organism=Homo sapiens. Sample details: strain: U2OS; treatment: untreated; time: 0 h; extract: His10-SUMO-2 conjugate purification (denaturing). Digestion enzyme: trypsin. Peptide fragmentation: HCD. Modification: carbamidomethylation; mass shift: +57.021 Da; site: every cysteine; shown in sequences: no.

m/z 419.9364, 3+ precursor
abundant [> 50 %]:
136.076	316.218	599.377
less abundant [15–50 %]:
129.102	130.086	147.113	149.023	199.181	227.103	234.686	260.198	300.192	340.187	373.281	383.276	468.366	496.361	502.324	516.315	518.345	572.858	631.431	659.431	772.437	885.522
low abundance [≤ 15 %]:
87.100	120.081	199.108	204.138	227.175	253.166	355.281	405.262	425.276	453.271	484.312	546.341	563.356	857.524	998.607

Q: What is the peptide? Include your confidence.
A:
#1 LIRIYPELLK (99%)

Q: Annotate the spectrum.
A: 599.38 = y_5+, 136.08 = imm. Y, 340.19 = internal-PEL, 383.28 = b_3+, 496.36 = b_4+, 659.43 = b_5+, 147.11 = y_1+, 227.10 = internal-PE, 572.86 = y_9++, 885.52 = b_7+, 373.28 = y_3+, 199.18 = a_2+, 260.20 = y_2+, 300.19 = y_5++, 129.10 = y_1-H2O+, 130.09 = y_1-NH3+, 502.32 = y_4+, 516.32 = y_8++, 631.43 = a_5+, 468.37 = a_4+, 546.34 = internal-IRIY, 453.27 = internal-PELL, 484.31 = y_4-H2O+, 355.28 = a_3+, 998.61 = b_8+, 199.11 = internal-PE-CO, 857.52 = a_7+, 227.18 = b_2+

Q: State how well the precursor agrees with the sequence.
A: Calc. m/z 419.9358, error +1.4 ppm.

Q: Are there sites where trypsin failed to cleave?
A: The sequence shows 1: after R3.

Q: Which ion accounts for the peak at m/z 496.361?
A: At m/z 496.361 the ion is b_4+, which denotes the first 4 residues (LIRI), charge 1+.

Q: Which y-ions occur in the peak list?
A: y1, y2, y3, y4, y5, y8 and y9.